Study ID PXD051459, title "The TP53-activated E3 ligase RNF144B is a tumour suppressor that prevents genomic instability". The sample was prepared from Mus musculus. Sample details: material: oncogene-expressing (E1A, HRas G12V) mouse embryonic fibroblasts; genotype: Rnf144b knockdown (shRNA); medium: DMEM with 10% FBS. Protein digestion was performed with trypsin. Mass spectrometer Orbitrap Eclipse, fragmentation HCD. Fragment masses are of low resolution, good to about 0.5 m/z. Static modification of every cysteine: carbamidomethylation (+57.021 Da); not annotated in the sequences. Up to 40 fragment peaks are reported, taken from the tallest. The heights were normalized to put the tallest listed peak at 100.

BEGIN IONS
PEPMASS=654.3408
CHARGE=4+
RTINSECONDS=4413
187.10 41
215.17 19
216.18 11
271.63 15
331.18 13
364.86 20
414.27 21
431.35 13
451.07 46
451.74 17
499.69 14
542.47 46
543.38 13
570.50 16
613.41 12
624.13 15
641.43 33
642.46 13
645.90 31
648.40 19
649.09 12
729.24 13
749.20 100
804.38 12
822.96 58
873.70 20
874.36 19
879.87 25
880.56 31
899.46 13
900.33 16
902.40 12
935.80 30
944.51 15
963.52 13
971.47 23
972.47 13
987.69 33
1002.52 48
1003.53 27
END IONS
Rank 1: RSGLQVSQDFPFLHPSETSVLNR
Estimated confidence: fairly high, 90%
Chemical formula: C115H180N34O36
Calculated mass: 2613.3299 Da
Bond coverage: 9 of 22
Protein match: Gamma-tubulin complex component 4 (Tubgcp4, Q9D4F8)
Taxon: Mus musculus
Precursor neutral mass: 2613.334 Da
Order taken from the database: R1-L4, P11-H14, P15-E17, T18-R23
Explained peaks:
- b_5^2, 271.63
- b_7^2, 364.86
- b_4, 414.27
- y_13^3, 499.69
- b_5, 542.47
- b_5 iso1, 543.38
- a_6, 613.41
- b_6, 641.43
- b_6 iso1, 642.46
- y_13^2, 749.20
- y_15^2, 879.87
- b_17^2, 963.52
- b_9, 971.47
- b_9 iso1, 972.47
- y_17^2, 987.69
- y_9, 1002.52
- y_9 iso1, 1003.53